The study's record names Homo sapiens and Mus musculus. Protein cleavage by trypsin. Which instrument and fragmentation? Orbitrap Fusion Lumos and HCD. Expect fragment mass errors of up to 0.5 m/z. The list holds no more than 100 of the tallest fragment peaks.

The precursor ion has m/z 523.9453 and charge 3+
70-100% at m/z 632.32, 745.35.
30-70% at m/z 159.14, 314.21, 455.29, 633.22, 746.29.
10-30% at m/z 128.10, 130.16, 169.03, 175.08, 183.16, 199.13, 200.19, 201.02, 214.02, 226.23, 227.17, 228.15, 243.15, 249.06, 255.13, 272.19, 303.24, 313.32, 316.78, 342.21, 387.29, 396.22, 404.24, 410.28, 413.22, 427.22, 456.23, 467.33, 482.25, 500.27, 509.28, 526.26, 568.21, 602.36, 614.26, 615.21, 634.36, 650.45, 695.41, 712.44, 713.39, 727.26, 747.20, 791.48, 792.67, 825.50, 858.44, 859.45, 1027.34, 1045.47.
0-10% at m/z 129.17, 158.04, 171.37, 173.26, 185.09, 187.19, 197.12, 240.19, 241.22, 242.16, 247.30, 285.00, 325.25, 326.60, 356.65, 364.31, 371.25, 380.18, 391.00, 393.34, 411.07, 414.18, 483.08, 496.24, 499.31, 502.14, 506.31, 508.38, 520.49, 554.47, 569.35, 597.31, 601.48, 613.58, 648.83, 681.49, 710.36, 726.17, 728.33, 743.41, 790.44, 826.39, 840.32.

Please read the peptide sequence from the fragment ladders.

Precursor record: m/z 523.9453 | charge 3+ | neutral mass 1568.814 Da.

Series: y; read from: C-terminus; start: water plus a proton (19.018):
y1 175.08: +156.06 = R
y 303.24: +128.16 = maybe K/Q, or A + G; order not shown
y 404.24: +101.00 = T
y 632.32: +228.08 = C(+125.05)
y 745.35: +113.03 = L/I
y 858.44: +113.09 = L/I
From the last y ion up to MH+: 711.38 = an open gap

Reading the b ions from the N-terminus, with a proton (1.007) as the start:
b 342.21: +341.20 = maybe C(+125.05) + L/I; order not shown
b 413.22: +71.01 = A
b 526.26: +113.04 = L/I
b 712.44: +186.18 = W
b 825.50: +113.06 = L/I

That gives [341.20]ALWLLC[+125.0477]T[128.16]R; these steps do not settle the rest. Read L as L or I.

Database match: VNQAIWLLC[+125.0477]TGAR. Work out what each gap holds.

341.20 Da is VNQ, whose residues add up to 341.170.
128.16 Da is GA, whose residues add up to 128.059.
Whole peptide: calculated 1568.813 Da, measured 1568.814.

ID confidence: firm
Fragment ions:
158.04 → y1-NH3
159.14 → Imm-W
175.08 → y1
197.12 → b2-NH3
303.24 → y3
314.21 → a3
316.78 → y5++
342.21 → b3
356.65 → b6++
364.31 → y6-H2O++
396.22 → b4-NH3
404.24 → y4
413.22 → b4
414.18 → b4 isotope
508.38 → b5-H2O
509.28 → b5-NH3
526.26 → b5
614.26 → y5-H2O
632.32 → y5
712.44 → b6
745.35 → y6
746.29 → y6 isotope
825.50 → b7
858.44 → y7
859.45 → y7 isotope